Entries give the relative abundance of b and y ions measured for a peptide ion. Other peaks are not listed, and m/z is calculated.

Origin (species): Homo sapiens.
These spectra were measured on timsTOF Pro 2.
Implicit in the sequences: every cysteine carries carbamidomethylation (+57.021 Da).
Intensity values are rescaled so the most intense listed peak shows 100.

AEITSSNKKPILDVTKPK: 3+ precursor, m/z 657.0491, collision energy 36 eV
• 473.308 → 100 = y4
• 480.261 → 92 = b9++
• 502.251 → 66 = b5
• 505.816 → 70 = y9++
• 572.377 → 59 = y5
• 687.404 → 65 = y6
• 777.964 → 63 = y14++
• 800.488 → 22 = y7
• 828.488 → 83 = y15++
• 831.421 → 98 = b8
• 863.491 → 48 = b16++
• 885.030 → 55 = y16++
• 913.572 → 19 = y8
• 959.516 → 21 = b9

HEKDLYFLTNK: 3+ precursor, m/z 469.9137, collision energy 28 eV
• 261.156 → 67 = y2
• 267.109 → 31 = b2
• 311.682 → 55 = y5++
• 362.203 → 57 = y3
• 395.204 → 51 = b3
• 475.287 → 79 = y4
• 507.269 → 33 = y8++
• 510.231 → 39 = b4
• 622.356 → 100 = y5
• 623.315 → 58 = b5
• 785.419 → 30 = y6
• 786.378 → 41 = b6
• 933.446 → 33 = b7
• 1046.531 → 43 = b8
• 1147.578 → 11 = b9

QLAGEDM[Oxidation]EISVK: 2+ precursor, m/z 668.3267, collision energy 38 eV
• 242.150 → 77 = b2
• 333.213 → 100 = y3
• 446.297 → 35 = y4
• 575.340 → 37 = y5
• 614.278 → 49 = b6
• 722.375 → 59 = y6
• 837.402 → 26 = y7
• 966.445 → 18 = y8
• 1023.466 → 94 = y9
• 1094.503 → 63 = y10

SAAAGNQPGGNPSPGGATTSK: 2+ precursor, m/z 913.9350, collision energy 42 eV
• 301.151 → 21 = b4
• 358.172 → 20 = b5
• 436.240 → 14 = y4
• 472.215 → 27 = b6
• 507.277 → 36 = y5
• 564.299 → 15 = y6
• 600.274 → 45 = b7
• 697.326 → 18 = b8
• 718.373 → 24 = y8
• 754.348 → 27 = b9
• 805.405 → 34 = y9
• 811.369 → 29 = b10
• 902.458 → 100 = y10
• 925.412 → 18 = b11
• 1016.501 → 16 = y11
• 1022.465 → 18 = b12
• 1073.522 → 20 = y12
• 1109.497 → 24 = b13
• 1130.544 → 4 = y13
• 1227.596 → 38 = y14
• 1355.655 → 14 = y15
• 1492.677 → 12 = b18
• 1680.757 → 8 = b20

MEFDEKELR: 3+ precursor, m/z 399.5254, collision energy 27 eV
• 288.203 → 72 = y2
• 337.695 → 76 = y5++
• 395.209 → 70 = y6++
• 417.246 → 68 = y3
• 468.743 → 100 = y7++
• 533.264 → 84 = y8++
• 545.341 → 59 = y4
• 674.383 → 16 = y5
• 789.410 → 66 = y6
• 936.479 → 53 = y7

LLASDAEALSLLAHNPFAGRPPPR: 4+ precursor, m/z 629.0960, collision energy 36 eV
• 449.256 → 69 = y8++
• 623.334 → 72 = y11++
• 658.852 → 100 = y12++
• 700.351 → 49 = b7
• 715.394 → 61 = y13++
• 760.409 → 56 = b15++
• 771.936 → 91 = y14++
• 815.452 → 61 = y15++
• 871.994 → 56 = y16++
• 884.472 → 62 = b9
• 907.513 → 77 = y17++
• 972.034 → 75 = y18++
• 994.558 → 51 = y9
• 1007.553 → 31 = y19++
• 1065.066 → 59 = y20++
• 1108.582 → 28 = y21++